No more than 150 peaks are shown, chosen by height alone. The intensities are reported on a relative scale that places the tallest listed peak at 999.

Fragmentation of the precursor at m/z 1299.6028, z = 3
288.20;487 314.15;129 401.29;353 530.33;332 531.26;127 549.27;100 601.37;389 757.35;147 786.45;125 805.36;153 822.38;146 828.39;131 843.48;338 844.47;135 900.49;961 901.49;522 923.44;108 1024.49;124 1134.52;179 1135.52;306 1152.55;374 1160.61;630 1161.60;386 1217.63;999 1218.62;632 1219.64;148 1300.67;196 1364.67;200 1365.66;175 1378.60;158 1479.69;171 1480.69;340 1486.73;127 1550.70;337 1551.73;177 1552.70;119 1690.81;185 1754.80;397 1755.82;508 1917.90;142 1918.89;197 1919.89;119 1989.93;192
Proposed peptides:
1. GLTNYC(+57.02)LTTQPEPSFAGAAYGFADM(+15.99)GPYGGGQAELLR [99%]
PTMs: carbamidomethylation on C6 and oxidation on M25
Error: +1.1 ppm
Intensity explained: 84%
Bond coverage: 19 of 36
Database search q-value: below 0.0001
Observed mass: 3895.787 Da
Peak labels: y2 (288.20); y3 (401.29); y4 (530.33); b5-H2O (531.26); b5 (549.27); y5 (601.37); y7 (786.45); b7-NH3 (805.36); b7 (822.38); y8 (843.48); y8 iso1 (844.47); y9 (900.49); y9 iso1 (901.49); b8 (923.44); b9 (1024.49); b10-H2O (1134.52); b10-NH3 (1135.52); b10 (1152.55); y11 (1160.61); y11 iso1 (1161.60); y12 (1217.63); y12 iso1 (1218.62); y12 iso2 (1219.64); y13-CH4SO (1300.67); y13 (1364.67); y13 iso1 (1365.66); y14 (1479.69); y15-CH4SO (1486.73); y15 (1550.70); y17 (1754.80); y17 iso1 (1755.82); y18 (1917.90)

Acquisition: Taxon: Microbacterium sp. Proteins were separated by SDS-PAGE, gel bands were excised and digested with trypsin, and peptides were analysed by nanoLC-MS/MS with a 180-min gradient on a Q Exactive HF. Sample details: strain: HG3. The protease here was trypsin. The mass spectrometer was Q Exactive HF.